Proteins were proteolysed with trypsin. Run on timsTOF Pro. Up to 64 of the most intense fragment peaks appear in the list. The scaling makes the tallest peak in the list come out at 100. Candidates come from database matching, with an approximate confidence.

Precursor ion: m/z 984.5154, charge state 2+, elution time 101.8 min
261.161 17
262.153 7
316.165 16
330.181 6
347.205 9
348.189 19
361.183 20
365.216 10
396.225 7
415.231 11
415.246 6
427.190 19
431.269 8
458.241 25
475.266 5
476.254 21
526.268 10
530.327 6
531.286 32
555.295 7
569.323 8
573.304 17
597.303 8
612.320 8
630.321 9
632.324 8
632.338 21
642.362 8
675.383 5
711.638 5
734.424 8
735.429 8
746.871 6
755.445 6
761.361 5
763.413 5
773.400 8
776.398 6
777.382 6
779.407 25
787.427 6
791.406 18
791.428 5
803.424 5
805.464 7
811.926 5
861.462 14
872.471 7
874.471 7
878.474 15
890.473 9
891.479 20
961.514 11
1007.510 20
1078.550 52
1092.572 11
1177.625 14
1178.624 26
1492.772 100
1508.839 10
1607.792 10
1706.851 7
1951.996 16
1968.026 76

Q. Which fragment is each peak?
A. y(3) +EGR at 361.183 | y(5) +GI at 531.286 | y(6) +T at 632.338 | y(7) +F at 779.407 | y(8) +V at 878.474 | y(9) +E at 1007.510 | y(10) +A at 1078.550 | y(11) +V at 1177.625 | y(14) +PFA at 1492.772 | b(2) +FL at 261.161 | b(3) +S at 348.189 | b(4) +Q at 476.254 | b(5) +P at 573.304 | b(7) +FA at 791.406 | b(8) +V at 890.473 | b(9) +A at 961.514 | y(8)-NH3 at 861.462 | b(3)-H2O at 330.181 | b(4)-H2O at 458.241 | b(5)-H2O at 555.295 | b(7)-H2O at 773.400 | b(8)-H2O at 872.471 | a(7) at 763.413 | prec at 1968.026 | int(PFA) at 316.165 | int(PFAV) at 415.231

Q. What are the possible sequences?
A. FLSQPFAVAEVFTGIEGR (confidence 99%)

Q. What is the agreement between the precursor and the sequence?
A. theoretical_mz=984.5149; error=+0.5 ppm.

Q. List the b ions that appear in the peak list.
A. b2, b3, b4, b5, b7, b8 and b9.